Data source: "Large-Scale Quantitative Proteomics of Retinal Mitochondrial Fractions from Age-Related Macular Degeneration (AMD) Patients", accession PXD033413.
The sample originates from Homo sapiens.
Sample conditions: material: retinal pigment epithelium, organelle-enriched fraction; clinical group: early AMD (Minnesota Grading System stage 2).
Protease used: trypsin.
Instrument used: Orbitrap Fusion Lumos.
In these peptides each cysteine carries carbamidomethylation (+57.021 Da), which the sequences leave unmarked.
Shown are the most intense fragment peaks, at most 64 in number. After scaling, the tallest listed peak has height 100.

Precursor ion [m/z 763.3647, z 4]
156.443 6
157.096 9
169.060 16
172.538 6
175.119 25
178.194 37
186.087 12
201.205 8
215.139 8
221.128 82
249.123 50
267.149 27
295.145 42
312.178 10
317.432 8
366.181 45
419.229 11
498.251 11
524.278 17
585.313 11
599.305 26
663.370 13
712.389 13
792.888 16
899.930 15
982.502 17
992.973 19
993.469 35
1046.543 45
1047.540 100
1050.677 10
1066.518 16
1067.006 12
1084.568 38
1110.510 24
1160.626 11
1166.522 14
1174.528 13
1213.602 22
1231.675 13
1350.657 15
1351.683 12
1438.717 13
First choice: TFLGVGQESFGEVDFSHEGPAFLTWHR - 0.99
PTMs: none | Molecular formula: C141H196N36O41 | Calculated mass: 3049.4359 Da | Error: -2.0 ppm | Backbone bonds with an ion: 14 of 26 | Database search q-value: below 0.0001 | Organism: Homo sapiens | Measured neutral mass: 3049.430 Da
What each peak is:
mz,ion
175.119,y1
221.128,a2
249.123,b2
312.178,y2
419.229,b4
498.251,y3
599.305,y4
712.389,y5
792.888,y13^2
899.930,y15^2
992.973,y17^2
993.469,y17^2 iso1
1066.518,b10
1084.568,y9
1174.528,y20^2
1213.602,y10
1350.657,y11